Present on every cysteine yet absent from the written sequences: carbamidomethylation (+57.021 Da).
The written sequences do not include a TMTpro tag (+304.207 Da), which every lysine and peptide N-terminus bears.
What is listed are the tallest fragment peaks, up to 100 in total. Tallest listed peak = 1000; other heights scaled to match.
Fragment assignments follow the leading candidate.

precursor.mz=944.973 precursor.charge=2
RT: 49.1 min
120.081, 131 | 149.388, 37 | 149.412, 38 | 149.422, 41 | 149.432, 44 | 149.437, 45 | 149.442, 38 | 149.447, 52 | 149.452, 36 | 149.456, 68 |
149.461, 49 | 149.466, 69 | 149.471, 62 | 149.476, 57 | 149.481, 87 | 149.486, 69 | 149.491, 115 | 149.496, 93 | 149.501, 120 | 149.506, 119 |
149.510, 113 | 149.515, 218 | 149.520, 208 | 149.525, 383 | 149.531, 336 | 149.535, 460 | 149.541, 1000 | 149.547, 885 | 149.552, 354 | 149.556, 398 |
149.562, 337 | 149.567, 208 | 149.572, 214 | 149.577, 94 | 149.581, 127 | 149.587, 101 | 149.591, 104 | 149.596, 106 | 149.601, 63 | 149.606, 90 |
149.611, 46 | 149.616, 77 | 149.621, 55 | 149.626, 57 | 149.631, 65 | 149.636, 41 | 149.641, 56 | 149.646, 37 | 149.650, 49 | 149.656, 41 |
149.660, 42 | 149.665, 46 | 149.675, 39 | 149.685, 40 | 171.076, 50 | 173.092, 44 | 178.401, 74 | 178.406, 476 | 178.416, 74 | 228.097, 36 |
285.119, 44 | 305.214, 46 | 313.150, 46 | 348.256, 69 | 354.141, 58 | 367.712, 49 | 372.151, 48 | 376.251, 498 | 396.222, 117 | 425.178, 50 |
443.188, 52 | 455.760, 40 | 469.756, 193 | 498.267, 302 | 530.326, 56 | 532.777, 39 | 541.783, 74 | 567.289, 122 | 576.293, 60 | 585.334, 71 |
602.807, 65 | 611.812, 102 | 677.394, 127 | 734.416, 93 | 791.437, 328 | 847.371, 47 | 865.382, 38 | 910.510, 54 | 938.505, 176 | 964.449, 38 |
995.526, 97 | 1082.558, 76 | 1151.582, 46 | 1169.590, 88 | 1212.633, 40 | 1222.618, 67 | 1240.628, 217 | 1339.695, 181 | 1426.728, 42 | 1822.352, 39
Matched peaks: 376.251: b1, 530.326: b3, 677.394: b4, 734.416: b5, 791.437: b6, 938.505: b7, 995.526: b8, 1082.558: b9, 1169.590: b10, 1240.628: b11, 1339.695: b12, 1426.728: b13, 1151.582: b10-H2O, 1222.618: b11-H2O, 348.256: a1, 910.510: a7, 1212.633: a11, 120.081: imm. F, 305.214: intact tag
Candidate: APGFGGFGSSAVSGGSTAA, confident, 99%
Modifications: only the fixed ones
Chemical formula: C76[13C]7H126N20[15N]2O28
Share of listed intensity explained: 19%
Backbone bonds with an ion: 12 of 18
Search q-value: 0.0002
From protein: Coatomer subunit delta (ARCN1, P48444)
Protein positions: 180-198
Organism: Homo sapiens
Measured neutral mass: 1887.931 Da
Cleavage: one end was not made by the enzyme
Residues whose order the peaks leave open: P2-G3, G14-A19

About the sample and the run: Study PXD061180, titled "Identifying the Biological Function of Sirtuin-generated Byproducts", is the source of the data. Material from Homo sapiens was analysed. enzyme=trypsin. Note that the data were acquired on Orbitrap Fusion Lumos with HCD fragmentation.